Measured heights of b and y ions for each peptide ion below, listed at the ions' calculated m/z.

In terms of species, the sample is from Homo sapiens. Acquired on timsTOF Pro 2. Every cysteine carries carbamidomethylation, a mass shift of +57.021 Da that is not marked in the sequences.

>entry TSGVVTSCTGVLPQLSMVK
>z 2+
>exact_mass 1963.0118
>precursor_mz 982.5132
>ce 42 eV
246.108: 96% = b3
345.177: 81% = b4
377.222: 59% = y3
444.245: 62% = b5
464.254: 77% = y4
545.293: 100% = b6
577.338: 45% = y5
632.325: 46% = b7
705.396: 56% = y6
792.356: 83% = b8
802.449: 76% = y7
893.403: 28% = b9
915.533: 42% = y8
1014.602: 44% = y9
1049.493: 53% = b11
1071.623: 35% = y10
1162.577: 38% = b12
1172.671: 13% = y11
1259.630: 49% = b13
1332.701: 14% = y12
1387.689: 40% = b14
1419.733: 14% = y13
1520.781: 32% = y14
1619.849: 15% = y15

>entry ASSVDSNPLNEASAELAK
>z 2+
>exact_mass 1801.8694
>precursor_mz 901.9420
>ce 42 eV
460.204: 18% = b5
547.236: 100% = b6
689.383: 51% = y7
758.332: 67% = b8
818.425: 37% = y8
1142.605: 39% = y11
1343.680: 82% = y13
1458.707: 40% = y14

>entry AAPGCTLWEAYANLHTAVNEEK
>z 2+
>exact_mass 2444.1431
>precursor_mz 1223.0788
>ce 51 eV
405.198: 56% = y3
457.186: 28% = b5
519.241: 95% = y4
671.318: 38% = b7
790.394: 14% = y7
927.453: 14% = y8
986.440: 14% = b9
1040.537: 56% = y9
1057.477: 100% = b10
1154.580: 51% = y10
1225.617: 71% = y11
1388.680: 14% = y12

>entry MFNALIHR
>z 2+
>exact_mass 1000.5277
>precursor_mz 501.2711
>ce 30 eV
279.116: 20% = b2
312.178: 31% = y2
393.159: 29% = b3
425.262: 31% = y3
464.196: 17% = b4
538.346: 55% = y4
609.383: 50% = y5
723.426: 100% = y6
870.494: 17% = y7

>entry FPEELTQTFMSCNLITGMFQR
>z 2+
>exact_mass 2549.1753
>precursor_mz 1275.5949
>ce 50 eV
303.178: 32% = y2
374.171: 11% = b3
450.246: 53% = y3
503.214: 19% = b4
581.286: 71% = y4
616.298: 31% = b5
638.308: 61% = y5
717.345: 58% = b6
739.356: 100% = y6
845.404: 24% = b7
852.440: 30% = y7
946.452: 9% = b8
965.524: 46% = y8
1079.567: 49% = y9
1093.520: 9% = b9
1224.561: 10% = b10
1239.597: 19% = y10
1311.593: 44% = b11
1326.629: 40% = y11
1457.670: 44% = y12
1471.623: 31% = b12
1604.738: 20% = y13
1698.750: 10% = b14

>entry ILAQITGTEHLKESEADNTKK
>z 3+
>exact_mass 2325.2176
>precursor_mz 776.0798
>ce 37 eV
227.175: 35% = b2
426.271: 51% = b4
539.355: 15% = b5
575.291: 28% = y10(2+)
676.362: 19% = y6
700.362: 100% = y12(2+)
892.437: 53% = y8
894.442: 27% = y16(2+)
1050.532: 31% = y19(2+)
1107.074: 69% = y20(2+)

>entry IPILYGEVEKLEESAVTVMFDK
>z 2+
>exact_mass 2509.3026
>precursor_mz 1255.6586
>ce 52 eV
409.208: 93% = y3
540.249: 70% = y4
600.376: 25% = b5
740.365: 23% = y6
839.433: 18% = y7
885.508: 47% = b8
1126.545: 96% = y10
1255.588: 40% = y11
1255.730: 18% = b11
1496.766: 100% = y13
1513.815: 47% = b13

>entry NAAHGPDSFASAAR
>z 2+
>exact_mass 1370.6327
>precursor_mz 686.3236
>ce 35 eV
394.183: 19% = b4
451.205: 45% = b5
709.363: 23% = y7
824.390: 74% = y8
921.442: 100% = y9
978.464: 89% = y10
1115.523: 23% = y11

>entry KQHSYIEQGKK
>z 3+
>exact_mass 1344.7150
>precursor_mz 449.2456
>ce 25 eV
197.614: 63% = b3(2+)
275.208: 10% = y2
322.661: 100% = b5(2+)
332.229: 30% = y3
394.220: 12% = b3
460.288: 64% = y4
481.252: 89% = b4
545.288: 27% = y9(2+)
589.330: 100% = y5
600.312: 21% = b10(2+)
644.315: 12% = b5
702.414: 26% = y6
865.478: 37% = y7
952.510: 53% = y8

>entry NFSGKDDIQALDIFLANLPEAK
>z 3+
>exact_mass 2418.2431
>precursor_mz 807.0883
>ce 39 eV
262.119: 27% = b2
347.193: 27% = y3
444.245: 55% = y4
503.235: 83% = b9(2+)
534.267: 100% = b5
538.754: 41% = b10(2+)
557.329: 89% = y5
558.327: 46% = y10(2+)
652.810: 29% = b12(2+)
671.372: 10% = y6
672.382: 9% = y12(2+)
707.901: 37% = y13(2+)
709.352: 93% = b13(2+)
742.409: 57% = y7
764.321: 42% = b7
828.472: 30% = y15(2+)
855.493: 33% = y8
877.405: 74% = b8
1002.562: 11% = y9
1005.464: 9% = b9
1076.501: 65% = b10
1115.646: 10% = y10
1230.673: 9% = y11
1304.612: 22% = b12
1564.764: 13% = b14